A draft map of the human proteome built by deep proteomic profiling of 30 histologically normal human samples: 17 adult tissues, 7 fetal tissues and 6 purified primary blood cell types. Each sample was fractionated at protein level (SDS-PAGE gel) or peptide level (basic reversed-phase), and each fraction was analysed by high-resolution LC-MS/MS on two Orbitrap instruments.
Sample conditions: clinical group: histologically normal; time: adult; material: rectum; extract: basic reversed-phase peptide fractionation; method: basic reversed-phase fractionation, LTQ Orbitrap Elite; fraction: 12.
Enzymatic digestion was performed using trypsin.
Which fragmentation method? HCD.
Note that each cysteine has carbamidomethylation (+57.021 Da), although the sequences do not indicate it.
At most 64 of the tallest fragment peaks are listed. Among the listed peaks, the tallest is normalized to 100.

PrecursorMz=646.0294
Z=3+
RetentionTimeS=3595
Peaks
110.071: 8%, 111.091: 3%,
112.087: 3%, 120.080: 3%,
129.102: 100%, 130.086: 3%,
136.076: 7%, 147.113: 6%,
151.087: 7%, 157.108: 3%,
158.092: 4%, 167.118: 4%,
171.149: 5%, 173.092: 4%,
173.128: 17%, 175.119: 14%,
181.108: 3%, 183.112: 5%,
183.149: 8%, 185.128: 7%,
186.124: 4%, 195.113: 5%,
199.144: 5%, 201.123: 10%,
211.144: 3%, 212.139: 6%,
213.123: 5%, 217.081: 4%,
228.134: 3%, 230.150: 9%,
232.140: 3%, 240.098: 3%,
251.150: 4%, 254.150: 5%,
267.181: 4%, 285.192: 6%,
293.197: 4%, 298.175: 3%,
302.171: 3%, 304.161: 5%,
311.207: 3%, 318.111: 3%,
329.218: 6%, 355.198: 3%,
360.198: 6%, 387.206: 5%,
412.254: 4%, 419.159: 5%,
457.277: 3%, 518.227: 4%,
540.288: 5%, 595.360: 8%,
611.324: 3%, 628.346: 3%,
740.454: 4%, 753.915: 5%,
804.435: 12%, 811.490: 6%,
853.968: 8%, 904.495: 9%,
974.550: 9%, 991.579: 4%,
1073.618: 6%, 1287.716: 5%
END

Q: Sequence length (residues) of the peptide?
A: Peptide length = 17 residues.

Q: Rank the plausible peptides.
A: KTVTAMDVVYALKRQGR 0.99

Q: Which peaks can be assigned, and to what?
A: 112.087 -> R-NH3 immonium | 136.076 -> Y immonium | 157.108 -> y1-H2O | 158.092 -> y1-NH3 | 175.119 -> y1 | 212.139 -> b2-H2O | 213.123 -> b2-NH3 | 230.150 -> b2 | 232.140 -> y2 | 302.171 -> int. TVT | 311.207 -> b3-H2O | 318.111 -> int. AMD | 329.218 -> b3 | 360.198 -> y3 | 412.254 -> b4-H2O | 419.159 -> int. TAMD | 595.360 -> y10++ | 740.454 -> y6-NH3 | 753.915 -> y13++ | 804.435 -> y14++ | 811.490 -> y7-NH3 | 853.968 -> y15++ | 904.495 -> y16++ | 974.550 -> y8-NH3 | 991.579 -> y8 | 1073.618 -> y9-NH3 | 1287.716 -> y11-NH3

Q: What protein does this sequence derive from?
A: Histone H4 (H4C1, P62805), residues 80 to 96.

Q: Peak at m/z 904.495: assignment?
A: Peak at m/z 904.495, assigned y16++: the last 16 residues (TVTAMDVVYALKRQGR), charge 2+.

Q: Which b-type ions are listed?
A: b2 and b3.